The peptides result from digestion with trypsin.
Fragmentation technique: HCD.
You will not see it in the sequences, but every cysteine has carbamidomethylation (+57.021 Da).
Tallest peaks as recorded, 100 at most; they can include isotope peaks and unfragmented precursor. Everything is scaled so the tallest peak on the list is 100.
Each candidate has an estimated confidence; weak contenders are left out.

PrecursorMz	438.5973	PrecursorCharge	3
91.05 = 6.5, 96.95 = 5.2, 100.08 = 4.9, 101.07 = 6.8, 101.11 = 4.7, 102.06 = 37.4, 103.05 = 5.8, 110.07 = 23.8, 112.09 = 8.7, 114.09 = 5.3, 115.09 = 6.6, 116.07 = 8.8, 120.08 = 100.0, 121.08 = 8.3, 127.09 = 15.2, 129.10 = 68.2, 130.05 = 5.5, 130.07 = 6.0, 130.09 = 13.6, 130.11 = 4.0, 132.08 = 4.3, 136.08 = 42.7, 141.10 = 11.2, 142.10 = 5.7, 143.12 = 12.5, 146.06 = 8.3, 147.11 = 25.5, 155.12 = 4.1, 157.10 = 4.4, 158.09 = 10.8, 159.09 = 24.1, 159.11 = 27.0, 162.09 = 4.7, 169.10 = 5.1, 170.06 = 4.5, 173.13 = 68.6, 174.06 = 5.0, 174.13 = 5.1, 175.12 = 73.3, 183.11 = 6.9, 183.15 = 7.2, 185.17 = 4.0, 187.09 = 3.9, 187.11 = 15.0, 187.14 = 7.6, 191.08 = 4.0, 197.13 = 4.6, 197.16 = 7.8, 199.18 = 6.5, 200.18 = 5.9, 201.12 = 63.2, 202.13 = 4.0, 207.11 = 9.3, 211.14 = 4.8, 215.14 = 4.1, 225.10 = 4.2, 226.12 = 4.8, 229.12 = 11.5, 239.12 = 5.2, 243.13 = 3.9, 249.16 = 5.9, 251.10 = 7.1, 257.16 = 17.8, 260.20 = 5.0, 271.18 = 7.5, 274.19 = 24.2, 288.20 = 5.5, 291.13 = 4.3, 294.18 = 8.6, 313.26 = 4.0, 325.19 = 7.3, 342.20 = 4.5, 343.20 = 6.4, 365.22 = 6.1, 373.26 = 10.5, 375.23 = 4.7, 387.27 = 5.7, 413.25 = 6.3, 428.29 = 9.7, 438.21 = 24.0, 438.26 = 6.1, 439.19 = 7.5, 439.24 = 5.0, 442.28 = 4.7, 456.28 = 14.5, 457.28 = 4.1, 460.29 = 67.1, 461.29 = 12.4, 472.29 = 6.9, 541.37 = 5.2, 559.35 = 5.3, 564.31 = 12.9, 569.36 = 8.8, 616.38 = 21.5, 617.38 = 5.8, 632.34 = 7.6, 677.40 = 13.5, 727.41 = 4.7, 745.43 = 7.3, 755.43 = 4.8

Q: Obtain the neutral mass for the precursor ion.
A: By the relation M = (m/z − 1.00728) × 3, M is 1312.770 Da.

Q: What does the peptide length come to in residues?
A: 12 residues in total.

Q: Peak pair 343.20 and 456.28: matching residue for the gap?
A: Gap of 113.08 observed, consistent with residue mass 113.08 for leucine or isoleucine (L/I).

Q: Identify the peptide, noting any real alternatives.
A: KVDLLEGVSVVR
Assignment confidence: 99%

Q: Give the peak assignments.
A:
101.11 → a1
102.06 → imm(E)
112.09 → imm(R-NH3)
158.09 → y1-NH3
175.12 → y1
200.18 → a2
211.14 → b2-NH3
257.16 → y2-NH3
271.18 → y5-H2O++
274.19 → y2
325.19 → b3-H2O
342.20 → int. DLL
343.20 → b3
373.26 → y3
428.29 → a4
442.28 → y4-H2O
456.28 → b4
457.28 → b4 M+1
460.29 → y4
461.29 → y4 M+1
541.37 → a5
559.35 → y5
569.36 → b5
616.38 → y6
617.38 → y6 M+1
727.41 → y7-H2O
755.43 → b7